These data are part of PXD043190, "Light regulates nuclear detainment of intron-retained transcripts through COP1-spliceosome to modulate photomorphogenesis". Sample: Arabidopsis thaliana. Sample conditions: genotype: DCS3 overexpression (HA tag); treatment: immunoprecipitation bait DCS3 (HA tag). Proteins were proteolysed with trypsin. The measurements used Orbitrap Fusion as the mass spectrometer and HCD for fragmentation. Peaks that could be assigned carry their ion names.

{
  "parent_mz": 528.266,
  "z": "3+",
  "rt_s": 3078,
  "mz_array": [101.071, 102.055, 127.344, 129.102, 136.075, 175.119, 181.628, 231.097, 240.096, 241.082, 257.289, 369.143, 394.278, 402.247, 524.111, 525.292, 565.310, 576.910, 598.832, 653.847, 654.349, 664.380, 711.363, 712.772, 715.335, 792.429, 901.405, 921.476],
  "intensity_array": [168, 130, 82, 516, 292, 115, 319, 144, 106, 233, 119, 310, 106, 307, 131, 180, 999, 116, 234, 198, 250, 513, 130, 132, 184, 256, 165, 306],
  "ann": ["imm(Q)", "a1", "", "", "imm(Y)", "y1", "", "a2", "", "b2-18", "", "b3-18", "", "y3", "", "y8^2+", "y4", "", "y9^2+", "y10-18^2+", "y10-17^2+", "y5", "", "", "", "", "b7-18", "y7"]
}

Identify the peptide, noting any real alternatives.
{"EEQFKEQVYNLR": "almost certain, 99%"}

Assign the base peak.
The m/z 565.310 peak is y4, meaning the last 4 residues (YNLR), charge 1+.

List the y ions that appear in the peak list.
y1, y3, y4, y5, y7, y8 and y9.

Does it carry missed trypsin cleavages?
1, located after K5.